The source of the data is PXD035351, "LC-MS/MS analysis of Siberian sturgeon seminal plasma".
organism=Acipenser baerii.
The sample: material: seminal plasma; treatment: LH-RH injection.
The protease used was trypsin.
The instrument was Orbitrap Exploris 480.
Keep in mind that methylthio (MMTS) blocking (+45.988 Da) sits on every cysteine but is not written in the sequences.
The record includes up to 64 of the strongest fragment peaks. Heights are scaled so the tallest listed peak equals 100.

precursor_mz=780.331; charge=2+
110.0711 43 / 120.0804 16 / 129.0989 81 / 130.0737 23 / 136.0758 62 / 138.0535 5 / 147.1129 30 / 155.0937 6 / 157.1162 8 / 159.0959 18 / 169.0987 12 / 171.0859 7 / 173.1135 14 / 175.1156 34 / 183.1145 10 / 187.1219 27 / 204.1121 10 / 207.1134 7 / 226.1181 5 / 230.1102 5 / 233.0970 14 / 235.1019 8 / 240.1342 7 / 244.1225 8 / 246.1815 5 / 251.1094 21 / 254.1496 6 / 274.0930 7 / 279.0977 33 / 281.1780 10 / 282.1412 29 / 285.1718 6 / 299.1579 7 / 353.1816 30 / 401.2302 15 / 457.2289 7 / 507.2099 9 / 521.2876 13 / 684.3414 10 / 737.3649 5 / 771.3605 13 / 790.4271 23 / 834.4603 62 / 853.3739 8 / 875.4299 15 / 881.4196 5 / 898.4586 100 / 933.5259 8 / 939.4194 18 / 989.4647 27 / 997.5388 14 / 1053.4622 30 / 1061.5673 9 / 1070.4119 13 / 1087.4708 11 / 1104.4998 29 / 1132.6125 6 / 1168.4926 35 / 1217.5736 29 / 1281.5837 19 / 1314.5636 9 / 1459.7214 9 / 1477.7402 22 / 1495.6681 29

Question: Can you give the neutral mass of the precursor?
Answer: The expression (m/z − 1.00728) × 2 evaluates to 1558.647 Da.

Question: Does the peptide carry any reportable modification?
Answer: Yes. On the peptide: oxidation on M11.

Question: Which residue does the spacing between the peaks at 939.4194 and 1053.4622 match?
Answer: A residue mass of 114.0429, that of asparagine (N), matches the observed gap of 114.0428.

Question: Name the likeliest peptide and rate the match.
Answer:
1. YDLDNCGSRPM[Oxidation]VK (confidence 0.95)
2. YDLDNCGSRP[Oxidation]MVK (confidence 0.05)
Same sequence; the site is what is uncertain.

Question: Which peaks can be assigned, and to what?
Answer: [(136.08, "imm. Y"), (1168.49, "y10"), (279.10, "b2"), (147.11, "y1"), (1053.46, "y9"), (1104.50, "y10-CH4SO"), (1217.57, "y11-CH4SO"), (989.46, "y9-CH4SO"), (790.43, "y7"), (1281.58, "y11"), (939.42, "y8"), (875.43, "y8-CH4SO"), (1070.41, "b9"), (507.21, "b4"), (246.18, "y2")]

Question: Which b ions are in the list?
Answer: b2, b4 and b9.